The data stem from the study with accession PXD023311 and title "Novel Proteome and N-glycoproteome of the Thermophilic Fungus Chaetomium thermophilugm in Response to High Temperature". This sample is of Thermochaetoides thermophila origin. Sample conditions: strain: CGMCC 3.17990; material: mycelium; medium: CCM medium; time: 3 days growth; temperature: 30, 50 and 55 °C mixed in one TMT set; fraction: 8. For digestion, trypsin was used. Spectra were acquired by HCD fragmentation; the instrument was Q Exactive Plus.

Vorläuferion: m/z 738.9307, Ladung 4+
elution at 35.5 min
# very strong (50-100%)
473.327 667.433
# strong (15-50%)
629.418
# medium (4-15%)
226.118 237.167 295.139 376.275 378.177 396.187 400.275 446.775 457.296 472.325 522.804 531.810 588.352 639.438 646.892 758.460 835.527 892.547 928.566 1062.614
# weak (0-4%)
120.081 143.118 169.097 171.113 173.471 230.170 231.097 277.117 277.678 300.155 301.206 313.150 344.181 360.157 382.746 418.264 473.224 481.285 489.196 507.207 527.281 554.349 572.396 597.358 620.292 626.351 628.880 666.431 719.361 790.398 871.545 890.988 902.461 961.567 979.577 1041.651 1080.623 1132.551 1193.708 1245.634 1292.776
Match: [+229.1629]-AVGPIPAGSTLVFETELIGIEGVPK[+229.1629]
Estimated probability: 99%
Alternatives: none in contention
Formula: C131[13C]8H228N28[15N]2O39; Mass error: -1.8 ppm; Bonds covered: 19 of 24; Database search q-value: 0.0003; Source protein: peptidylprolyl isomerase (CTHT_0048110, G0SAX2); Organism: Chaetomium thermophilum; Measured neutral mass: 2951.694 Da
Peak annotations: 120.081: Imm-F, 143.118: IG-CO internal, 169.097: PA internal, 171.113: IG internal, 226.118: PAG internal, 230.170: whole tag, 231.097: ET internal, 237.167: y2++, 277.117: FE internal, 300.155: GIE internal, 301.206: b1, 313.150: PAGS internal, 344.181: TEL internal, 376.275: y1, 400.275: b2, 457.296: b3, 473.224: ETEL internal, 473.327: y2, 507.207: FETE internal, 527.281: PAGSTL internal, 554.349: b4, 572.396: y3, 629.418: y4, 639.438: a5, 667.433: b5, 758.460: y5, 835.527: b7, 871.545: y6, 892.547: b8, 928.566: y7, 961.567: b9-H2O, 979.577: b9, 1041.651: y8, 1062.614: b10-H2O, 1080.623: b10, 1193.708: b11, 1292.776: b12